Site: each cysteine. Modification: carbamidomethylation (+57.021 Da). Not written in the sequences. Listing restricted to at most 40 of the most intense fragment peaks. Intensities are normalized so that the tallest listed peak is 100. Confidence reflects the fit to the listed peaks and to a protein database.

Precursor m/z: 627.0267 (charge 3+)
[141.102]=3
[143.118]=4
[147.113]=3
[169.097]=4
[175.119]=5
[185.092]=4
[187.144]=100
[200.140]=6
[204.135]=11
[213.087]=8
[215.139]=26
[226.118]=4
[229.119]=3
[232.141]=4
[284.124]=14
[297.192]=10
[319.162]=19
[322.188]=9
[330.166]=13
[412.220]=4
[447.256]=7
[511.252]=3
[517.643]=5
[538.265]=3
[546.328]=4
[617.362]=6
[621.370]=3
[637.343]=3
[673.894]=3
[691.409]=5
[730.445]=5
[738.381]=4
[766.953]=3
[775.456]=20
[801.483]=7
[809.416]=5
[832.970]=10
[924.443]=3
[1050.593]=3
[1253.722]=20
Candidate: TLDPAKPQVQALAVKDGK
Probability correct: 0.99
Calculated mass: 1878.0575 Da
Mass error: +0.4 ppm
Intensity explained: 85%
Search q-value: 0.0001
Source protein: Lipoprotein (MXAN_0659, Q1DEJ6)
Organism: Myxococcus xanthus
Measured neutral mass: 1878.058 Da
Order not fixed by the main ion series: T1-L2, P4-A5, P7-Q10
Peak assignments: 141.102 [int(PA-CO)], 147.113 [y1], 169.097 [int(PA)], 185.092 [int(DP-CO)], 187.144 [a2], 200.140 [int(AK)], 204.135 [y2], 213.087 [int(DP)], 215.139 [b2], 226.118 [int(PQ)], 229.119 [int(LD)], 284.124 [int(DPA)], 297.192 [int(PAK)], 319.162 [y3], 330.166 [b3], 412.220 [int(DPAK)], 447.256 [y4], 546.328 [y5], 617.362 [y6], 621.370 [int(PAKPQV)], 691.409 [y13++], 730.445 [y7], 775.456 [y15++], 801.483 [y8], 832.970 [y16++], 1253.722 [y12]
Probably co-isolated: SGSPDATVTDFR [z=2] - 175.119 [y1], 322.188 [y2], 538.265 [y4], 738.381 [y6], 809.416 [y7], 924.443 [y8]

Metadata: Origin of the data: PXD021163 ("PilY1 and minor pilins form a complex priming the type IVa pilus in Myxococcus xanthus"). Organism of origin: Myxococcus xanthus DK 1622. The digestion used trypsin. The experiment used Q Exactive as its mass spectrometer.